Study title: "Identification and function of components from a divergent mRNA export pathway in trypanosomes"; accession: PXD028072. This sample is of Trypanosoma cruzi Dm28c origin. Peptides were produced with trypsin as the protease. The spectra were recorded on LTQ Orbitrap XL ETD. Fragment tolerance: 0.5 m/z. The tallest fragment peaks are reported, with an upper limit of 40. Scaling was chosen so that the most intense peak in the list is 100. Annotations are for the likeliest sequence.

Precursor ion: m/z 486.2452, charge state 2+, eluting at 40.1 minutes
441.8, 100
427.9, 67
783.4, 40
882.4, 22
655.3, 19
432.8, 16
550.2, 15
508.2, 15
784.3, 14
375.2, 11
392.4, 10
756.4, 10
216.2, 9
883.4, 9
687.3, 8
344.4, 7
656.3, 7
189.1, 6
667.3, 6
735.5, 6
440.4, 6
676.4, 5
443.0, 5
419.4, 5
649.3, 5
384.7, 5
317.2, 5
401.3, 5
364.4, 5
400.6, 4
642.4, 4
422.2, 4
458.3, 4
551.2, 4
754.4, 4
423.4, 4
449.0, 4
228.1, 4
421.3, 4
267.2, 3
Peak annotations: y2 at 189.1 | b2 at 216.2 | b7++ at 392.4 | b8-H2O++ at 432.8 | b8++ at 441.8 | b4 at 508.2 | b5 at 655.3 | b5 13C at 656.3 | y7 at 756.4 | b7 at 783.4 | b7 13C at 784.3 | b8 at 882.4 | b8 13C at 883.4
Interpretation: SKEYFGAVA (99%)
Molecular formula: C45H66N10O14
Calculated monoisotopic mass: 970.4760 Da
Matched intensity: 57%
Backbone bonds with an ion: 5 of 8
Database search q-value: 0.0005
Order not shown by the fragments: S1-K2, E3-Y4, G6-A7